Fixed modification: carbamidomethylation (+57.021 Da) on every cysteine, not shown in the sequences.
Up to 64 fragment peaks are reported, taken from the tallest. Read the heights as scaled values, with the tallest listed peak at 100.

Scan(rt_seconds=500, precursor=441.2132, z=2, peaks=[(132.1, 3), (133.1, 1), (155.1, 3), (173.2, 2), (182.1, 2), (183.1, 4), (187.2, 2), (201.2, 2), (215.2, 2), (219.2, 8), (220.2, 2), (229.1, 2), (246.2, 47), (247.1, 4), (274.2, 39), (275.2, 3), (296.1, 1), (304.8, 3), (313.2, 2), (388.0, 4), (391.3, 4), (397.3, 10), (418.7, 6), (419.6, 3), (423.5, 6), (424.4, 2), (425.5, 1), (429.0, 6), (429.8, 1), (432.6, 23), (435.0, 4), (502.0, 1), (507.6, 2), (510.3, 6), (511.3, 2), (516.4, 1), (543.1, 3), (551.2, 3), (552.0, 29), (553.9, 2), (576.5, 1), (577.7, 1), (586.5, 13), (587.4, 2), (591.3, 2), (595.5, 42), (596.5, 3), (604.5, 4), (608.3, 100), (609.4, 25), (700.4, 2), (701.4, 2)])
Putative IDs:
* CLPSKNY, secure
Calculated monoisotopic mass: 880.4113 Da | Backbone bonds with an ion: 3 of 6 | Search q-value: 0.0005 | From protein: Haptoglobin-related protein (HPR, P00739) | Position in protein: 208-214 | Precursor neutral mass: 880.412 Da | Specificity: one end was not made by the enzyme | Stretches of unproven order: C1-L2, P3-K5
Peak assignments: 182.1 (y1), 608.3 (y5), 304.8 (y5^2+), 274.2 (b2), 586.5 (b5), 700.4 (b6), 246.2 (a2), 432.6 (parent-H2O^2+), 587.4 (b5 iso1), 609.4 (y5 iso1)

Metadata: The sample was prepared from Homo sapiens. Experimental condition: method: Orbitrap Fusion Lumos, chymotrypsin digest, CID. enzyme=chymotrypsin. Which fragmentation method? CID. Fragment masses are of low resolution, good to about 0.5 m/z.